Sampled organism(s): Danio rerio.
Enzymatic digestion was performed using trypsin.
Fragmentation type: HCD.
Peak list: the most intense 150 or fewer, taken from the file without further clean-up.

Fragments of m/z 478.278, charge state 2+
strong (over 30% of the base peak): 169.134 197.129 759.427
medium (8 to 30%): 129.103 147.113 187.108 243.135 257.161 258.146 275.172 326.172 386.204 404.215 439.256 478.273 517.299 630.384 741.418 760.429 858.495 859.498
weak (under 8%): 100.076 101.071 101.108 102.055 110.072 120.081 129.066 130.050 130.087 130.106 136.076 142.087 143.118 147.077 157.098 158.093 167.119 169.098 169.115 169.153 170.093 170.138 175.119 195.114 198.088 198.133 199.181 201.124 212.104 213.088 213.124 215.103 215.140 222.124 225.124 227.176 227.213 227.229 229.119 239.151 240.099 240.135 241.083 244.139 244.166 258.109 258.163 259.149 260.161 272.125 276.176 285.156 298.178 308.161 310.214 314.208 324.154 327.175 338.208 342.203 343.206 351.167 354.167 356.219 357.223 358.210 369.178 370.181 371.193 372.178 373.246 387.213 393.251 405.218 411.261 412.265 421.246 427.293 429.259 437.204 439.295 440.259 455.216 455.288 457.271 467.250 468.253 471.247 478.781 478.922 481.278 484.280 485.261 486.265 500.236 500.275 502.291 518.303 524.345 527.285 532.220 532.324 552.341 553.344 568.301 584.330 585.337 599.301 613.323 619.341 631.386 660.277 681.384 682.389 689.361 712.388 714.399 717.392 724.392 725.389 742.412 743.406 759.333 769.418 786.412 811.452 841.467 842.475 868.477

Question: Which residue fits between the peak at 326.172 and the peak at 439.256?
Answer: The spacing comes out at 113.084. That corresponds to leucine or isoleucine (L/I), residue mass 113.084.

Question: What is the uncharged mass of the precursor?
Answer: 954.541 Da; that is (m/z − 1.00728) times 2.

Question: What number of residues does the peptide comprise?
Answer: 8 residues.

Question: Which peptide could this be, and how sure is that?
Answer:
  PVEIIEQK, very strong

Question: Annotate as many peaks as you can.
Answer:
- a2, 169.134
- y6, 759.427
- b2, 197.129
- b3, 326.172
- y7, 858.495
- y1-H2O, 129.103
- y2-NH3, 258.146
- y3-H2O, 386.204
- y2, 275.172
- y4, 517.299
- EI internal, 243.135
- b4, 439.256
- y3, 404.215
- y5, 630.384
- y1, 147.113
- y2-H2O, 257.161
- y6 isotope, 760.429
- y6-H2O, 741.418
- y7 isotope, 859.498
- imm(Q), 101.071
- VEI internal, 342.203
- y1-NH3, 130.087
- VE internal, 229.119
- EII internal, 356.219
- EI-CO internal, 215.140
- a2 isotope, 170.138
- EIIE internal, 485.261
- IEQ internal, 371.193
- EQ internal, 258.109
- a4, 411.261
- imm(E), 102.055
- b5, 552.341
- EII-H2O internal, 338.208
- y4 isotope, 518.303
- y5 isotope, 631.386
- b3 isotope, 327.175
- II internal, 227.176
- b4 isotope, 440.259
- EQ-H2O internal, 240.099
- VEII internal, 455.288
- b6, 681.384
- II-CO internal, 199.181
- y3 isotope, 405.218
- y4-NH3, 500.275
- y7-NH3, 841.467
- b2 isotope, 198.133
- VE-CO internal, 201.124
- a3, 298.178
- VEI internal isotope, 343.206
- y2 isotope, 276.176
- EI internal isotope, 244.139
- y2-NH3 isotope, 259.149
- a5, 524.345
- EI-H2O internal, 225.124
- IIEQ internal, 484.280
- b3-H2O, 308.161
- y2-H2O isotope, 258.163
- EII internal isotope, 357.223
- EIIE internal isotope, 486.265
- b5 isotope, 553.344
- imm(K), 101.108
- y1-H2O isotope, 130.106
- y7-NH3 isotope, 842.475
- b6 isotope, 682.389
- b4-H2O, 421.246
- a4 isotope, 412.265